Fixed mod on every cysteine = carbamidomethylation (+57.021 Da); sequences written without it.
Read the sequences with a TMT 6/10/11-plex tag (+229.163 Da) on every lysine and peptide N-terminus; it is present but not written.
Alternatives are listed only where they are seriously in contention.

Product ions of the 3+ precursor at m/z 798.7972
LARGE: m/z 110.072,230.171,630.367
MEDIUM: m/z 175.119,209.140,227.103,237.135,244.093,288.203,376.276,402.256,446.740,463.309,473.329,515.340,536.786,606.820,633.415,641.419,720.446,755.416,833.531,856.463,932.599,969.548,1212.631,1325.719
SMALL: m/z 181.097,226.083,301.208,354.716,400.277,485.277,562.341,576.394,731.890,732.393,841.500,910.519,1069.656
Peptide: ATIDPELNEIHVLSGLSK - 99%
Modified residues: only the fixed ones
Theoretical neutral mass: 2393.3572 Da
Backbone bonds with an ion: 15 of 17
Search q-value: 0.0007
Measured neutral mass: 2393.370 Da
Fragment ions: 376.276 y1+ +K, 463.309 y2+ +S, 576.394 y3+ +L, 633.415 y4+ +G, 720.446 y5+ +S, 833.531 y6+ +L, 932.599 y7+ +V, 1069.656 y8+ +H, 301.208 b1+ +A, 402.256 b2+ +T, 515.340 b3+ +I, 630.367 b4+ +D, 856.463 b6+ +PE, 969.548 b7+ +L, 1212.631 b9+ +NE, 1325.719 b10+ +I, 731.890 b11++ +H, 209.140 internal HV-CO, 226.083 internal NE-H2O, 227.103 internal PE, 237.135 internal HV, 244.093 internal NE, 110.072 immonium H, 230.171 intact tag, 732.393 b11++ isotope

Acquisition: The sample material stems from Mus musculus. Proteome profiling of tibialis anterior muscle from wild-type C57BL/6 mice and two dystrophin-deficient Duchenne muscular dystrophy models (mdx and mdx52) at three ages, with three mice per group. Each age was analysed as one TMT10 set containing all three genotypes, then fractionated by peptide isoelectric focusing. The sample: strain: C57BL/6 background; material: tibialis anterior muscle; health: mixed: healthy and Duchenne muscular dystrophy models; time: 16 weeks of age; multiplexed genotypes: wild type, mdx, mdx52 (3 mice each); fraction: IEF fraction 62. Proteins were proteolysed with trypsin. Measured on Q Exactive (HCD).